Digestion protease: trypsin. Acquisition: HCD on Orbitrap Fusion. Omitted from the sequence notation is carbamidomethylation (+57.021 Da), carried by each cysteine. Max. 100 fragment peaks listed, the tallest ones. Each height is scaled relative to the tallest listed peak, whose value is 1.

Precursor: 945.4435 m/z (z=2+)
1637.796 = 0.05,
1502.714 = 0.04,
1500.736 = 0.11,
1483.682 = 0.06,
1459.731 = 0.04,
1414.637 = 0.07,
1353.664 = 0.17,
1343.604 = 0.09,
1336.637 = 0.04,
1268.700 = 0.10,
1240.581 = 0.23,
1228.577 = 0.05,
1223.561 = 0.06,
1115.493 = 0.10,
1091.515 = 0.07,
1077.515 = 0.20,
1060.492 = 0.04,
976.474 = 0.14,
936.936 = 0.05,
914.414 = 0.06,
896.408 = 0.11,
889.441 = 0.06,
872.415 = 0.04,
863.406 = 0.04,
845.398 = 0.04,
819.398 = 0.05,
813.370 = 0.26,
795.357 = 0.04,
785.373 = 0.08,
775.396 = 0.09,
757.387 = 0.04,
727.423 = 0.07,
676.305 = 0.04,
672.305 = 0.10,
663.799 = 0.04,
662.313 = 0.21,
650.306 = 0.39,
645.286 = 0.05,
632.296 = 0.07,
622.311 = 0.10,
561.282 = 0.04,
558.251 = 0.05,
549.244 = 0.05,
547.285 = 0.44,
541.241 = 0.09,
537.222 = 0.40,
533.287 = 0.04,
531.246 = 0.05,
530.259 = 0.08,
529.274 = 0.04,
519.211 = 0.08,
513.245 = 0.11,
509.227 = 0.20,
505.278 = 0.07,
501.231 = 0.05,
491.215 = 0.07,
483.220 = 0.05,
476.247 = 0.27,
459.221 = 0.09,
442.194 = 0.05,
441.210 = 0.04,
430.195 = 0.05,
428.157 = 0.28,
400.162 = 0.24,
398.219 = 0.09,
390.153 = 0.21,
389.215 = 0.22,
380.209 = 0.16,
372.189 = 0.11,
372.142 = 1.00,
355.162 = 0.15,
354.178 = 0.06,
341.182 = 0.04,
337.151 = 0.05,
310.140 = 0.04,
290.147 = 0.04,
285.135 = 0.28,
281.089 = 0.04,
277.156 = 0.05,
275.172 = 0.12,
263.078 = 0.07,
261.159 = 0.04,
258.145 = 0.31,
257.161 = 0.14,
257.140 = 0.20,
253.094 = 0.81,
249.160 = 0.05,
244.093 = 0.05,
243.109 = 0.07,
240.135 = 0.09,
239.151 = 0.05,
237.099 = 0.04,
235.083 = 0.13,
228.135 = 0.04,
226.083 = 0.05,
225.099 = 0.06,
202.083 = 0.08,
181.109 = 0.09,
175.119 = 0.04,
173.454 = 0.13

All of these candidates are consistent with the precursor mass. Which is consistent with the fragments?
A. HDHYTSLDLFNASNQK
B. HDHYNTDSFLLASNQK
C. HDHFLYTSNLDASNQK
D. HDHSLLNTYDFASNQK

Option C, HDHFLYTSNLDASNQK.

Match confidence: firm, 99%
Ions assigned: 275.17 y2 | 389.22 y3 | 476.25 y4 | 547.29 y5 | 662.31 y6 | 775.40 y7 | 889.44 y8 | 976.47 y9 | 1077.52 y10 | 1240.58 y11 | 1353.66 y12 | 1500.74 y13 | 1637.80 y14 | 819.40 y14^2 | 253.09 b2 | 390.15 b3 | 537.22 b4 | 650.31 b5 | 813.37 b6 | 914.41 b7 | 501.23 b8^2 | 1115.49 b9 | 558.25 b9^2 | 1228.58 b10 | 1343.60 b11 | 672.31 b11^2 | 1414.64 b12 | 257.16 y2-18 | 258.15 y2-17 | 372.19 y3-17 | 459.22 y4-17 | 529.27 y5-18 | 530.26 y5-17 | 645.29 y6-17 | 757.39 y7-18 | 872.42 y8-17 | 1060.49 y10-17 | 1223.56 y11-17 | 1336.64 y12-17 | 235.08 b2-18 | 372.14 b3-18 | 519.21 b4-18 | 632.30 b5-18 | 795.36 b6-18 | 896.41 b7-18 | 549.24 b9-18^2 | 663.80 b11-17^2 | 225.10 a2 | 509.23 a4 | 622.31 a5 | 785.37 a6 | 936.94 prec-17^2 | 202.08 internal SN | 228.14 internal NL | 243.11 internal NQ | 249.16 internal LY-28 | 257.14 internal HF-28 | 261.16 internal FL | 277.16 internal LY | 285.14 internal HF | 398.22 internal HFL | 400.16 internal DHF | 430.20 internal SNLD | 513.25 internal DHFL | 561.28 internal HFLY